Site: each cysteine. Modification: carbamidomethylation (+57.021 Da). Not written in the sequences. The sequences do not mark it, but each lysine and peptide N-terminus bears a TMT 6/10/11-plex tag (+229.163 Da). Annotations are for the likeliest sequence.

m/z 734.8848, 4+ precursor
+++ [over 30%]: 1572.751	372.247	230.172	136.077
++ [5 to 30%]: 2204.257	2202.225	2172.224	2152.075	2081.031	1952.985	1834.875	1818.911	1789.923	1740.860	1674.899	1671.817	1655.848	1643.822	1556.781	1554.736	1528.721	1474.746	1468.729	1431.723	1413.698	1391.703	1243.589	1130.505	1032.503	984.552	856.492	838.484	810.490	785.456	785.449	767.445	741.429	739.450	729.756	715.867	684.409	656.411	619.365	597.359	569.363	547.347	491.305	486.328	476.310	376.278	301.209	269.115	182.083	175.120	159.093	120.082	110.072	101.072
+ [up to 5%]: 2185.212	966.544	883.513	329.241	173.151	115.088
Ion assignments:
376.278: y1
491.305: y2
619.365: y4
1789.923: y15
1952.985: y16
2081.031: y17
2152.075: y18
329.241: b1
476.310: b2
547.347: b3
684.409: b4
785.449: b5
856.492: b6
984.552: b7
1740.860: b14
767.445: b5-H2O
838.484: b6-H2O
966.544: b7-H2O
656.411: a4
101.072: imm. Q
110.072: imm. H
120.082: imm. F
136.077: imm. Y
230.172: cleaved tag
Best match: VFAHTAQYDGAITNYLTSLGADK and a sodium ion in place of a proton (+21.982 Da), position not fixed by the fragments
Confidence: good, 90%
Runners-up: none close
Species: Cupriavidus necator

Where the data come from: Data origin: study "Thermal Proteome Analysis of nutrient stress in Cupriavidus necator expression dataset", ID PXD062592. The biological source of the sample is Cupriavidus necator H16. Conditions of this sample: strain: H16; material: cells. The peptides result from digestion with trypsin. Tandem mass spectra were obtained on Q Exactive. The software merged each recognised isotope cluster into one peak at charge 1.